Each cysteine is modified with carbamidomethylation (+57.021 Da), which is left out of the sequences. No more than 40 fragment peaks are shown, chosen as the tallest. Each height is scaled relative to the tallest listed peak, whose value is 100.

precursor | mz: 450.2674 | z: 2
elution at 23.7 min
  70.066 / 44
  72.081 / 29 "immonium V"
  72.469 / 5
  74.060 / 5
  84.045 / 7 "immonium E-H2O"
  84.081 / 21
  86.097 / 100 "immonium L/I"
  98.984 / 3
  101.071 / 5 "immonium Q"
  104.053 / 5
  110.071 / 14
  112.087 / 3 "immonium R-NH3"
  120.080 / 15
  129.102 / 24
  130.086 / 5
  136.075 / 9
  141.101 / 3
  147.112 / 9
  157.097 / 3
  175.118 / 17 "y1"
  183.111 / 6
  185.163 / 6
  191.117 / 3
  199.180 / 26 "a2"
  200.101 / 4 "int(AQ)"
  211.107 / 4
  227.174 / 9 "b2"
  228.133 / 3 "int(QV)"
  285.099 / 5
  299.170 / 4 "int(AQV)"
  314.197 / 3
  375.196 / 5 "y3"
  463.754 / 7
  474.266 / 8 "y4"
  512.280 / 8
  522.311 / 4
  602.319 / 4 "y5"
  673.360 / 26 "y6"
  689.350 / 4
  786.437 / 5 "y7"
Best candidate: ILAQVAER
Probability correct: 99%
Mods: none | Chemical formula: C39H70N12O12 | Monoisotopic mass: 898.5236 Da | Error: -3.7 ppm | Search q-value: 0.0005 | Protein match: 3-oxoacyl-[acyl-carrier-protein] synthase 3 (fabH, A0A0K2G958) | Position in protein: 263-270 | Organism: Nitrospira moscoviensis | Observed mass: 898.520 Da | Order not fixed by the main ion series: A6-E7

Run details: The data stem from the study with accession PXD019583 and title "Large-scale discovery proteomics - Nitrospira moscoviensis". The analysed material came from Nitrospira moscoviensis. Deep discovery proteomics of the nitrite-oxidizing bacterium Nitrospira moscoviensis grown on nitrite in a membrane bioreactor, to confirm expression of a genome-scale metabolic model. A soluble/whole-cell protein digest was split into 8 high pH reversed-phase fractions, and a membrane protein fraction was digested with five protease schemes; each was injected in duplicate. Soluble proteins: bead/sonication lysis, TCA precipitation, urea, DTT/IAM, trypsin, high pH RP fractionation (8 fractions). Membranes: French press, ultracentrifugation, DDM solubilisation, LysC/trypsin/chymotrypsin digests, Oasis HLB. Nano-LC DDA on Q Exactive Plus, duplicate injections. The digest was prepared with trypsin.